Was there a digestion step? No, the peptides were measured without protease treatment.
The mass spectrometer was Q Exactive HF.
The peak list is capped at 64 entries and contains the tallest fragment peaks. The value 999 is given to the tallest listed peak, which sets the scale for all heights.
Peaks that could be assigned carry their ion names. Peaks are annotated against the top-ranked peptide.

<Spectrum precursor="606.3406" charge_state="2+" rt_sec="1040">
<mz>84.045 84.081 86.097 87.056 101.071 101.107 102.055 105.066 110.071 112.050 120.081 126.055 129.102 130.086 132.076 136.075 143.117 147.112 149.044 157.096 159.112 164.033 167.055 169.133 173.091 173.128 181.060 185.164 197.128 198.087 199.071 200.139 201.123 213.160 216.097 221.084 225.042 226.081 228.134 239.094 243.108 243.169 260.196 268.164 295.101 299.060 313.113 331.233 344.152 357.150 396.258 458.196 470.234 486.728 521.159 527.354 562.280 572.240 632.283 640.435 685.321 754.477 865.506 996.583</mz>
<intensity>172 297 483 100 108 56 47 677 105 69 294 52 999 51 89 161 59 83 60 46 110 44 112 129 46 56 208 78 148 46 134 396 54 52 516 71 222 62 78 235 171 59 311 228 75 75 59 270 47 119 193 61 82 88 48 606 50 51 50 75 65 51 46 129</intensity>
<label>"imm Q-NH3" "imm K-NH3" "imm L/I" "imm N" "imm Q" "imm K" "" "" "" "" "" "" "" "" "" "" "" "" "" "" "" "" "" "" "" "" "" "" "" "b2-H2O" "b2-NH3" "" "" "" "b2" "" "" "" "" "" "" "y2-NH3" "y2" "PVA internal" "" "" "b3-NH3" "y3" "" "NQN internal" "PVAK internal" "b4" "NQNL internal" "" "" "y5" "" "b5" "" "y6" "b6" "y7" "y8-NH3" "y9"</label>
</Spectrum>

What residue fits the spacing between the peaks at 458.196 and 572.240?
Taking the difference yields 114.044, in agreement with asparagine (N), residue mass 114.043.

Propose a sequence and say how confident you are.
SQNQNLPVAKL
Conf.: 0.99

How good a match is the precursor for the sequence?
From the calculated m/z, 606.3408, an error of -0.3 ppm follows.